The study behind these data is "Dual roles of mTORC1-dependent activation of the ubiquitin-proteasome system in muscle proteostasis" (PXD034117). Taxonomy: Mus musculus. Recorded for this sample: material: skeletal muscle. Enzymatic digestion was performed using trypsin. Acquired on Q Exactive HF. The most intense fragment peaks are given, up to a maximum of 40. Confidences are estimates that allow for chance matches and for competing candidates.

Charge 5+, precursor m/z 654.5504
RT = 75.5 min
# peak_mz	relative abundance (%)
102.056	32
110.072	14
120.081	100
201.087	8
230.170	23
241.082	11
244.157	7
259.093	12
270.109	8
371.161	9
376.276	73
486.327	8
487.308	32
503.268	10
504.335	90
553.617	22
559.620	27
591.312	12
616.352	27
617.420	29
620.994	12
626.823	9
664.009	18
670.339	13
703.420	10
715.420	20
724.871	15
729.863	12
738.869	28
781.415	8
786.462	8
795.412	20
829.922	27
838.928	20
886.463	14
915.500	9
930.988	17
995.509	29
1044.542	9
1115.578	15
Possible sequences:
  (tmt)-GESLVAEEAHSHLSLAEVGTEEFLQK(tmt)	99%
Mods: a TMT 6/10/11-plex tag on the N-terminus and a TMT 6/10/11-plex tag on K26; Calculated mass: 3267.7029 Da; Bond coverage: 17 of 25; Species: Mus musculus; Observed mass: 3267.716 Da
Fragment matches:
102.056 Imm-E
110.072 Imm-H
120.081 Imm-F
201.087 internal AE
230.170 tag ion
241.082 internal EE-H2O
244.157 y2-NH3++
259.093 internal EE
376.276 y1
486.327 y2-H2O
487.308 y2-NH3
503.268 b3
504.335 y2
559.620 b14+++
616.352 b4
617.420 y3
620.994 b16+++
626.823 b10++
664.009 b17+++
670.339 b11++
715.420 b5
729.863 b12-H2O++
738.869 b12++
786.462 b6
795.412 b13++
829.922 b14-H2O++
838.928 b14++
886.463 b15-H2O++
915.500 b7
930.988 b16++
995.509 b17++
1044.542 b8
1115.578 b9